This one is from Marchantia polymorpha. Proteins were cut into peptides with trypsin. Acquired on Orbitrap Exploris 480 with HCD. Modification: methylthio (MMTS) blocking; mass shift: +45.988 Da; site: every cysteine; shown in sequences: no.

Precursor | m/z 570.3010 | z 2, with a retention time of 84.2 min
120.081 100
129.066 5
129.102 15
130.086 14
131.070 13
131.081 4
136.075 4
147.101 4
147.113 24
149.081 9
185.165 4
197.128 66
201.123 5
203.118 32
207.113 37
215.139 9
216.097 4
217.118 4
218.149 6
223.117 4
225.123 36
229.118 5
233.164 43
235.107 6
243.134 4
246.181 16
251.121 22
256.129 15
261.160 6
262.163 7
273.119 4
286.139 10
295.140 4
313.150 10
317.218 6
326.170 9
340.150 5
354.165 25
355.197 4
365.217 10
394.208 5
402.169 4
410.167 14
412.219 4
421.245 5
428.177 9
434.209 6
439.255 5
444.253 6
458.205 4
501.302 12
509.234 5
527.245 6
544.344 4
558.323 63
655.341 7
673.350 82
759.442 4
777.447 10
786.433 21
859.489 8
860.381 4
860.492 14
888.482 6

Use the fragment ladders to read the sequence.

The precursor, m/z 570.3010 with charge state 2+, has neutral mass 1138.587 Da.

From the C-terminus, the y series, with water plus one proton (19.018) as its origin:
y1 147.113: +128.095 = K
y2 246.181: +99.068 = V
y3 317.218: +71.037 = A
y5 501.302: +184.084 = a mass that would fit P + S
y6 558.323: +57.021 = G
y7 673.350: +115.027 = D
y8 786.433: +113.083 = L/I
The gap from the last y ion to the whole peptide (MH+) is 353.16, which corresponds to an unassigned stretch

b series (read from the N-terminus; start 1.007, a proton):
b(n) 225.123: +224.116 = an unassigned stretch
b(n) 354.165: +129.042 = E

That gives <gap 224.116>ELDG<gap 184.084>AVK; these steps do not settle the rest. I and L are not distinguished.

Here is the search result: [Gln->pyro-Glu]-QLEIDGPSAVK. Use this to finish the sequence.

224.116: [Gln->pyro-Glu]-QL, 224.116 by calculation
184.084: PS, 184.085 by calculation
The whole peptide comes to 1138.587 Da, against 1138.587 measured.

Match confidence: almost certain
Interpreted peaks:
mz,ion
129.10,y1-H2O
130.09,y1-NH3
147.11,y1
197.13,a2
201.12,internal ID-CO
207.11,b2-H2O
215.14,internal LE-CO
225.12,b2
229.12,internal ID
243.13,internal LE
246.18,y2
256.13,internal PSA
286.14,internal IDG
313.15,internal GPSA
317.22,y3
326.17,a3
354.17,b3
355.20,internal PSAV
501.30,y5
558.32,y6
655.34,y7-H2O
673.35,y7
786.43,y8